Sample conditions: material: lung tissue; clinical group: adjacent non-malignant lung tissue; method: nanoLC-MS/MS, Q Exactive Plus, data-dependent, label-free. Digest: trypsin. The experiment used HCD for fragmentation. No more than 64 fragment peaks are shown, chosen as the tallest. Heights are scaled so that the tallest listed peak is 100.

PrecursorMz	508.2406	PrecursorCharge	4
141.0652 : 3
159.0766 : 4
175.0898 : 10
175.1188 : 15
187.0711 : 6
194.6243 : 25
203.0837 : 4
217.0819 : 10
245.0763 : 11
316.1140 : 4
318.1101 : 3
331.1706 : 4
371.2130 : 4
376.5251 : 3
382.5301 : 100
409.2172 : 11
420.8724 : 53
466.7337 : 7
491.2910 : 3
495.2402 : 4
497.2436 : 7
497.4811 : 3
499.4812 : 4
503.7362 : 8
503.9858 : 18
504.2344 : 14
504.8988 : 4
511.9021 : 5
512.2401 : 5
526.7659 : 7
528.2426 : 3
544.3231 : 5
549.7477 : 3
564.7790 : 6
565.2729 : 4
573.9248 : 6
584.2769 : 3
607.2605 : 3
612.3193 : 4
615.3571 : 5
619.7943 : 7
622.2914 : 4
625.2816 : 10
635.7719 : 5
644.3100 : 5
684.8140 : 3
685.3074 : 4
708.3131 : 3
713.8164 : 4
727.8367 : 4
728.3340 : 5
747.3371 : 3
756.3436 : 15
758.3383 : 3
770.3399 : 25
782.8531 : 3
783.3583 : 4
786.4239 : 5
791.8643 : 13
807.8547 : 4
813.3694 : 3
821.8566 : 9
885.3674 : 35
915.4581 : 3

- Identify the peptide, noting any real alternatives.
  {"GPRGETGDDGRDGVGSEGRR": 0.99}

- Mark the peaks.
  382.5301 y11^3; 420.8724 y12^3; 885.3674 b9; 194.6243 y3^2; 770.3399 b8; 503.9858 precursor-NH3^4; 175.1188 y1; 504.2344 precursor-NH3^4+i; 409.2172 y8^2; 217.0819 int SE; 821.8566 b17^2; 503.7362 precursor-H2O^4; 497.2436 b5; 466.7337 y9^2; 573.9248 y17^3; 187.0711 int GE; 564.7790 y11-NH3^2; 635.7719 b13^2; 512.2401 y15^3+i; 644.3100 y6-NH3; 511.9021 y15^3; 622.2914 y12-NH3^2; 159.0766 int TG; 331.1706 y6^2; 713.8164 b15^2; 685.3074 b14^2; 371.2130 y3-NH3; 607.2605 b12^2; 549.7477 b11^2; 708.3131 y14-NH3^2; 758.3383 y15-H2O^2; 141.0652 int TG-H2O
Probable co-eluting peptide: MADEAGSEADHEGTHSTKR, charge 4, m/z 507.97; its peaks: 203.0837 b2; 318.1101 b3; 491.2910 y4; 786.4239 y7; 915.4581 y8